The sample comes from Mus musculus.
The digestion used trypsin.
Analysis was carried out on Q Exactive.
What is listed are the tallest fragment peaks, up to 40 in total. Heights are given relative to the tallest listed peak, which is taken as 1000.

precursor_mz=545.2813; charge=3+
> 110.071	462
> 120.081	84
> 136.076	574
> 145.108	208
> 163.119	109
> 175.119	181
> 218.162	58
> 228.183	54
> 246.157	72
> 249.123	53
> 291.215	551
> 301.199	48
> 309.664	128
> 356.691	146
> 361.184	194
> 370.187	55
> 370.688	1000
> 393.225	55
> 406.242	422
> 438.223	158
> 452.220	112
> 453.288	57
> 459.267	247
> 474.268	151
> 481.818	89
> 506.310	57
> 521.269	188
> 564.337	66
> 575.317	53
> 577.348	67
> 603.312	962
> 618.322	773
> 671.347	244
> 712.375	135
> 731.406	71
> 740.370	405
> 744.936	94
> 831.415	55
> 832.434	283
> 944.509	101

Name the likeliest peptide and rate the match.
(+144.10)-TDIEHYIPDDK(+144.10) - 0.99

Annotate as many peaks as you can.
110.07 is immonium H, 136.08 is immonium Y, 145.11 is whole tag, 218.16 is a1, 246.16 is b1, 291.22 is y1, 309.66 is y4^2, 361.18 is b2, 370.69 is b5^2, 406.24 is y2, 452.22 is b6^2, 474.27 is b3, 521.27 is y3, 575.32 is a4, 603.31 is b4, 618.32 is y4, 712.38 is a5, 731.41 is y5, 740.37 is b5

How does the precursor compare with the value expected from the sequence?
Calculation gives m/z 545.2819, hence an error of -1.1 ppm.

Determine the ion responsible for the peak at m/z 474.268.
Peak at m/z 474.268, assigned b3: the first 3 residues (TDI), charge 1+.

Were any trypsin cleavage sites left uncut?
No missed sites.

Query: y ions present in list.
y1, y2, y3, y4 and y5.